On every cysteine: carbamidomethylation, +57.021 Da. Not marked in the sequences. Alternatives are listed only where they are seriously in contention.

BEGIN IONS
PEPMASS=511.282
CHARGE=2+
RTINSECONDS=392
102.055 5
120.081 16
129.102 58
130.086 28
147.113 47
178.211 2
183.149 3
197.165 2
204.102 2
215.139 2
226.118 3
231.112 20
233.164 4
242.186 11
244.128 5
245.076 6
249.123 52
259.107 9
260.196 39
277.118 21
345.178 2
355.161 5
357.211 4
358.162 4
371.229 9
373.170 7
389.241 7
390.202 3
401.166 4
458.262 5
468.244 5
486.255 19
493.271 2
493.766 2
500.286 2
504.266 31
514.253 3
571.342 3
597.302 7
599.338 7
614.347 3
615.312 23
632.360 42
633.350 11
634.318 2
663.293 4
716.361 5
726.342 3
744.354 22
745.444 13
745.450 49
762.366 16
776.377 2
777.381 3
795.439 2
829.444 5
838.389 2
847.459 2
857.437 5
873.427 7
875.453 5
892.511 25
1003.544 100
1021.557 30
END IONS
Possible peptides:
#1 EFLKDEIK (confidence 0.99)
Elemental formula: C47H76N10O15 | Calculated monoisotopic mass: 1020.5492 Da | Bond coverage: 7 of 7 | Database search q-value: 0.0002 | Precursor neutral mass: 1020.549 Da | Stretches of unproven order: none
Marked peaks: y1-H2O at 129.102, a2 at 249.123, y1 at 147.113, y5 at 632.360, y2 at 260.196, y4 at 504.266, precursor at 1021.557, y1-NH3 at 130.086, y7 at 892.511, b5-H2O at 615.312, b6-H2O at 744.354, b2 at 277.118, y4-H2O at 486.255, b6 at 762.366, Imm-F at 120.081, y6 at 745.444, y2-H2O at 242.186, b2-H2O at 259.107, y3-H2O at 371.229, y3 at 389.241, b6-NH3++ at 373.170, int. DE at 245.076, b7-H2O at 857.437, int. KD at 244.128, b7 at 875.453, a1 at 102.055, int. DEI at 358.162, int. LKD at 357.211, y5-H2O at 614.347, b3 at 390.202, a7 at 847.459, b4-H2O at 500.286

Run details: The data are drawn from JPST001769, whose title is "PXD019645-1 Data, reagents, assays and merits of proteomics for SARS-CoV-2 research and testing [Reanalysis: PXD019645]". Peptides were generated by digestion with trypsin. The mass spectrometer was Orbitrap Fusion Lumos.